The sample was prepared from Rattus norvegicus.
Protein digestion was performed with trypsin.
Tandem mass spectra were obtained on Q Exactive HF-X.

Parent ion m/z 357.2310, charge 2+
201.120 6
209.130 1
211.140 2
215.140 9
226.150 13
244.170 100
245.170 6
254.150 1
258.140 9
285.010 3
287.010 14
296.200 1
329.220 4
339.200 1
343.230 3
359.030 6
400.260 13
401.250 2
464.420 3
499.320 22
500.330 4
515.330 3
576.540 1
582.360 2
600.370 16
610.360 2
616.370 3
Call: LTVGVPK (firm, 99%)
Modified residues: none
Error: -1.2 ppm
Intensity explained: 66%
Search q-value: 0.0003
Source protein: proton-translocating NAD(P)(+) transhydrogenase (Nnt, A0A8I6A0P0)
Residues: 112-118
Protein's organism: Rattus norvegicus
Observed mass: 712.447 Da
Residues whose order the peaks leave open: P6-K7
Assignments:
y2	244.170
y3	343.230
y4	400.260
y5	499.320
y6	600.370
b2	215.140
y6-H2O	582.360
b3-H2O	296.200
int. GVP	254.150